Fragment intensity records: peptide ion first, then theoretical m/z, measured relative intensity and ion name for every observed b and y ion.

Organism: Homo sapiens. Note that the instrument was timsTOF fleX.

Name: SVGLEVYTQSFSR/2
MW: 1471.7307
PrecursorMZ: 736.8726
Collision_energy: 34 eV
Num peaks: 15
357.213 75 b4
486.256 65 b5
496.251 56 y4
585.324 74 b6
624.310 100 y5
725.358 53 y6
748.388 24 b7
849.435 63 b8
888.421 96 y7
977.494 17 b9
987.489 55 y8
1064.526 11 b10
1116.532 22 y9
1286.638 66 y11
1298.626 46 b12

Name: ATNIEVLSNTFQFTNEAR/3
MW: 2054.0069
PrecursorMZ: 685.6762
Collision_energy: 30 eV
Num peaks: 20
400.219 48 b4
433.212 27 y7++
489.242 42 y4
529.262 25 b5
590.289 47 y5
628.330 46 b6
657.807 48 y11++
714.349 34 y12++
737.358 60 y6
741.414 29 b7
763.884 50 y13++
828.405 30 y14++
828.446 21 b8
865.416 100 y7
942.489 21 b9
1012.485 48 y8
1043.537 36 b10
1190.605 18 b11
1227.575 13 y10
1427.691 14 y12

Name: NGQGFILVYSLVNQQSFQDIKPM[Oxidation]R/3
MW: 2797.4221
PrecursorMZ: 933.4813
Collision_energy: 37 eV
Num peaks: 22
300.130 28 b3
419.207 16 y3
504.220 35 b5
617.304 23 b6
633.319 55 y10++
660.386 28 y5
730.388 27 b7
754.370 30 y12++
775.413 15 y6
803.904 44 y13++
829.457 29 b8
903.472 18 y7
903.962 44 y15++
985.494 36 y16++
992.520 29 b9
1035.028 36 y17++
1091.570 24 y18++
1148.112 32 y19++
1192.636 28 b11
1221.646 37 y20++
1250.157 100 y21++
1533.806 52 b14

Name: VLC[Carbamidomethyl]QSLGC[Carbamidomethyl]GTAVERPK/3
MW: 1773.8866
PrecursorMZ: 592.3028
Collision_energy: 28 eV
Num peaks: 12
529.309 41 y4
537.772 63 y10++
594.314 73 y11++
628.378 41 y5
637.830 65 y12++
699.415 18 y6
701.365 47 b6
701.859 73 y13++
781.874 44 y14++
800.462 49 y7
838.416 100 y15++
918.417 41 b8

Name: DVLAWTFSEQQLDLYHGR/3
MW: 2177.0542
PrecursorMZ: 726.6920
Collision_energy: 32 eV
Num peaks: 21
215.103 45 b2
328.187 47 b3
369.199 52 y3
399.224 25 b4
532.263 33 y4
585.303 6 b5
629.812 35 y10++
645.347 35 y5
673.328 54 y11++
686.351 28 b6
746.863 41 y12++
760.374 17 y6
797.386 72 y13++
833.419 25 b7
873.458 16 y7
890.426 100 y14++
925.945 84 y15++
973.968 63 b16++
982.487 53 y16++
1001.516 24 y8
1345.650 23 y11

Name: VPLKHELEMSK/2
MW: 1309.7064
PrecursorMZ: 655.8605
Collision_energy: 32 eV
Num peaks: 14
365.185 42 y3
438.307 41 b4
494.228 40 y4
575.366 61 b5
607.312 88 y5
704.409 39 b6
736.355 42 y6
817.493 33 b7
873.413 100 y7
946.536 30 b8
1001.508 51 y8
1114.593 16 y9
1164.608 31 b10
1211.645 25 y10

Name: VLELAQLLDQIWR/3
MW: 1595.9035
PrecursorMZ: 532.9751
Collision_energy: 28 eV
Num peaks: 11
342.202 86 b3
361.198 96 y2
474.282 100 y3
526.324 59 b5
602.341 92 y4
654.382 15 b6
717.368 78 y5
767.466 74 b7
830.452 73 y6
880.550 16 b8
943.536 77 y7

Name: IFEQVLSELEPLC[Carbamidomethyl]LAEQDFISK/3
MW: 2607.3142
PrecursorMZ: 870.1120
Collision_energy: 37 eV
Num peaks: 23
347.229 24 y3
469.235 9 y8++
494.297 24 y4
518.261 75 b4
525.777 57 y9++
609.324 93 y5
617.329 71 b5
710.861 50 y12++
730.413 61 b6
737.383 11 y6
775.382 81 y13++
817.445 60 b7
866.425 100 y7
896.445 46 y15++
937.463 38 y8
939.961 54 y16++
946.488 49 b8
1050.547 11 y9
1059.572 11 b9
1188.615 67 b10
1210.577 43 y10
1420.714 50 y12
1549.757 11 y13

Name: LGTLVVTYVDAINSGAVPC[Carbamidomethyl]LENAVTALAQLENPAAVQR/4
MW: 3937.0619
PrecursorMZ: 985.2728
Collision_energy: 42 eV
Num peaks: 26
272.160 70 b3
303.178 73 y2
402.246 46 y3
473.283 46 y4
484.313 39 b5
544.320 43 y5
583.381 34 b6
598.823 77 y11++
641.373 40 y6
684.429 70 b7
690.883 35 y13++
741.407 42 y14++
755.416 54 y7
847.492 23 b8
883.481 16 y17++
884.458 75 y8
997.543 100 y9
1061.588 44 b10
1125.601 91 y10
1132.625 43 b11
1133.086 66 y21++
1182.621 55 y22++
1196.638 15 y11
1246.650 36 y24++
1380.759 17 y13
1574.842 36 b16

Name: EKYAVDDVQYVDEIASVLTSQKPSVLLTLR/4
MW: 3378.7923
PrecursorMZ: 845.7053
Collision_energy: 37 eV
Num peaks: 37
460.722 47 b8++
492.245 20 b4
502.335 41 y4
524.751 55 b9++
591.314 26 b5
606.283 24 b10++
615.419 31 y5
621.382 33 y11++
655.817 26 b11++
671.906 38 y12++
706.341 13 b6
713.330 29 b12++
714.487 33 y6
728.448 25 y13++
777.852 37 b13++
777.983 25 y14++
821.368 18 b7
821.499 53 y15++
834.394 47 b14++
857.017 100 y16++
869.912 18 b15++
898.572 49 y8
913.428 26 b16++
913.559 59 y17++
920.436 24 b8
978.080 22 y18++
1019.504 12 b18++
1026.667 16 y9
1035.594 57 y19++
1048.495 35 b9
1085.128 46 y20++
1166.660 20 y21++
1177.573 22 b21++
1211.558 63 b10
1290.147 18 b23++
1383.198 15 b25++
1455.889 9 y13